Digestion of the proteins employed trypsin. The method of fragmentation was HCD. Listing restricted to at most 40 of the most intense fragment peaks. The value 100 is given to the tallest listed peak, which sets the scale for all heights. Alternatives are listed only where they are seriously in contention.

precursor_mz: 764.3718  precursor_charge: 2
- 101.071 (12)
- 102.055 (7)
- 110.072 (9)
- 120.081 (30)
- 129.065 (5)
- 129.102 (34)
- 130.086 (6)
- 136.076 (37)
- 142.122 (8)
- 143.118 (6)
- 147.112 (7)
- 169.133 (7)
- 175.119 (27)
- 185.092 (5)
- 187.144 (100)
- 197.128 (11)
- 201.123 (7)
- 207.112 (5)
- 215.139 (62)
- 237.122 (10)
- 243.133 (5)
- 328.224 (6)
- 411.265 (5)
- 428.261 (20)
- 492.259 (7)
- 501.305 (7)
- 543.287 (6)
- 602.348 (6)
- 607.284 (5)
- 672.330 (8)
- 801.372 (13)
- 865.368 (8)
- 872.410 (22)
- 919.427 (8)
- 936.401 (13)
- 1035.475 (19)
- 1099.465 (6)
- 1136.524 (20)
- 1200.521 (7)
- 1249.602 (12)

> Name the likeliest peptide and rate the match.
* TILTYAEEDM(ox)GLR: 0.99

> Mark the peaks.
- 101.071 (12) none
- 102.055 (7) immonium E
- 110.072 (9) none
- 120.081 (30) none
- 129.065 (5) none
- 129.102 (34) none
- 130.086 (6) none
- 136.076 (37) immonium Y
- 142.122 (8) none
- 143.118 (6) none
- 147.112 (7) none
- 169.133 (7) none
- 175.119 (27) y1
- 185.092 (5) none
- 187.144 (100) a2
- 197.128 (11) b2-H2O
- 201.123 (7) none
- 207.112 (5) none
- 215.139 (62) b2
- 237.122 (10) none
- 243.133 (5) none
- 328.224 (6) b3
- 411.265 (5) b4-H2O
- 428.261 (20) y4-CH4SO
- 492.259 (7) y4
- 501.305 (7) none
- 543.287 (6) y5-CH4SO
- 602.348 (6) none
- 607.284 (5) y5
- 672.330 (8) y6-CH4SO
- 801.372 (13) y7-CH4SO
- 865.368 (8) y7
- 872.410 (22) y8-CH4SO
- 919.427 (8) none
- 936.401 (13) y8
- 1035.475 (19) y9-CH4SO
- 1099.465 (6) y9
- 1136.524 (20) y10-CH4SO
- 1200.521 (7) y10
- 1249.602 (12) y11-CH4SO

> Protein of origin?
Dedicator of cytokinesis protein 6 (DOCK6, Q96HP0), residues 1531 to 1543.

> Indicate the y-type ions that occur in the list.
y1, y4, y5, y7, y8, y9 and y10.

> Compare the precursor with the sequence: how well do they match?
Theoretical m/z 764.3716; mass error +0.3 ppm.